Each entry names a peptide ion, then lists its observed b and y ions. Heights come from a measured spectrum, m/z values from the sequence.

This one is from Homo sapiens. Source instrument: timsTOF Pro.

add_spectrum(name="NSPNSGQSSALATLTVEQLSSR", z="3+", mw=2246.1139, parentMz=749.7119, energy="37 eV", ions={262.1510: (95, "y2"), 299.1350: (48, "b3"), 460.2458: (100, "y8²⁺"), 462.2671: (76, "y4"), 590.3256: (25, "y5"), 719.3682: (61, "y6"), 772.3220: (42, "b8"), 818.4366: (58, "y7"), 919.4843: (76, "y8"), 930.3912: (59, "b10"), 1032.5684: (38, "y9"), 1043.4752: (28, "b11"), 1204.6532: (74, "y11")})

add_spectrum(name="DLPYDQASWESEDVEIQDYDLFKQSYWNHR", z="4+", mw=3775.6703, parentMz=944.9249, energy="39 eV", ions={326.1711: (100, "b3"), 612.3001: (42, "y4"), 732.3199: (57, "b6"), 803.3570: (60, "b7"), 862.3954: (75, "y6"), 886.4130: (72, "y13²⁺"), 890.3890: (49, "b8"), 950.4423: (54, "y14²⁺"), 1006.9843: (82, "y15²⁺"), 1071.5056: (68, "y16²⁺"), 1076.4684: (73, "b9"), 1118.5490: (57, "y8"), 1178.5532: (98, "y18²⁺"), 1243.0746: (90, "y19²⁺"), 1286.5906: (76, "y20²⁺")})

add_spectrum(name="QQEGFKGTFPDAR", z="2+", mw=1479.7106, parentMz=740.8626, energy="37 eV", ions={458.2358: (54, "y4"), 605.3042: (96, "y5"), 718.3519: (52, "b6"), 763.3734: (97, "y7"), 891.4683: (60, "y8"), 1095.5582: (100, "y10"), 1224.6007: (59, "y11"), 1235.5691: (70, "b11"), 1352.6593: (61, "y12")})

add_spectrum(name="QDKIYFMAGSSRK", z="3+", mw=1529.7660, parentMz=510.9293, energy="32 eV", ions={390.2459: (64, "y3"), 485.2718: (44, "b4"), 534.2994: (77, "y5"), 605.3365: (100, "y6"), 648.3351: (56, "b5"), 736.3770: (80, "y7"), 795.4036: (35, "b6"), 883.4454: (38, "y8")})